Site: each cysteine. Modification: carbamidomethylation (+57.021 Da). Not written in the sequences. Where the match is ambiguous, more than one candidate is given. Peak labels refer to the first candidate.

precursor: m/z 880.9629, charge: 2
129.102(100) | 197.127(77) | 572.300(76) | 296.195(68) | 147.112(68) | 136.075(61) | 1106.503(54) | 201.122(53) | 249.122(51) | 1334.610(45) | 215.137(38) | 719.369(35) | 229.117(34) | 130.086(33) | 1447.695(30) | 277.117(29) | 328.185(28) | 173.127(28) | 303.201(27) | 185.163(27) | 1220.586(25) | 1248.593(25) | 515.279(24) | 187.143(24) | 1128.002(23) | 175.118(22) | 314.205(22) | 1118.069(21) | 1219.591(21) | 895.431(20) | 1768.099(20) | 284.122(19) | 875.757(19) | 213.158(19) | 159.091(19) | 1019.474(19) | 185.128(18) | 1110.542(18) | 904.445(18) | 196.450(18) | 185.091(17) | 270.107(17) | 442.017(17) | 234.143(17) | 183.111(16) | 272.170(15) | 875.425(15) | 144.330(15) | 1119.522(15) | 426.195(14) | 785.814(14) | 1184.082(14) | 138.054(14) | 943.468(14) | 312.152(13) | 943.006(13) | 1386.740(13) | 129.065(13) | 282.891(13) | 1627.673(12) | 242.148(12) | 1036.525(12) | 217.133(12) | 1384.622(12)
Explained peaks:
147.112	y1
303.201	y3
515.279	y5
572.300	y6
719.369	y7
904.445	y9
1019.474	y10
1106.503	y11
1219.591	y12
1334.610	y13
1447.695	y14
215.137	b2
314.205	b3
129.102	y1-H2O
130.086	y1-NH3
197.127	b2-H2O
296.195	b3-H2O
187.143	a2
270.107	internal GPD
328.185	internal VLD
1220.586	y12 M+1
ID: LTVLDLSDNAFGPDGVK [strong, 90%]
Precursor mass error: +6.8 ppm | Cleavages seen: 12 of 16 | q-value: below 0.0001 | Taxon: Sparus aurata | Residues whose order the peaks leave open: L1-T2, N9-A10, P13-D14, G15-V16

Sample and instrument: The material is from Sparus aurata. The sample: material: skin mucus; treatment: repeated net-handling. Digestion of the proteins employed trypsin. The instrument used was Q Exactive.